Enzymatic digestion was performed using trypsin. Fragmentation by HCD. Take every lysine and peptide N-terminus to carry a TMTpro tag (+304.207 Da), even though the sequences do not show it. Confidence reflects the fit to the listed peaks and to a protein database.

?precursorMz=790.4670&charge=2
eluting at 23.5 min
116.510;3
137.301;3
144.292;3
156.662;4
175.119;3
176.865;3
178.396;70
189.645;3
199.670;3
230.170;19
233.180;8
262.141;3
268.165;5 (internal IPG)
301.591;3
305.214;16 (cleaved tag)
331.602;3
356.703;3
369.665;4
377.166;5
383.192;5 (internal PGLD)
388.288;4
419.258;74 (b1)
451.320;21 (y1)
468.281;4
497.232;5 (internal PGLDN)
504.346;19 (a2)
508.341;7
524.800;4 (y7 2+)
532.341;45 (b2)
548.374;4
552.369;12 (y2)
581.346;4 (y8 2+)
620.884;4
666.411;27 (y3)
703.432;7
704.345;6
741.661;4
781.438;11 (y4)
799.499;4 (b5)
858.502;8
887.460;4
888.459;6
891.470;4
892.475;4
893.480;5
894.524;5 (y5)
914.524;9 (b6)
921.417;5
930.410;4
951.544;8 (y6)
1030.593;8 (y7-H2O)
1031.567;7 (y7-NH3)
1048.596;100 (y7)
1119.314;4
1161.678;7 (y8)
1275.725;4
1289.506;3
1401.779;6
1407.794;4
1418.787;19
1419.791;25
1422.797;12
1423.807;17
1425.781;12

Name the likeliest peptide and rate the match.
NIPGLDNTK (confident)

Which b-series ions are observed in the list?
b1, b2, b5 and b6.

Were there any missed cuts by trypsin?
The peptide contains none.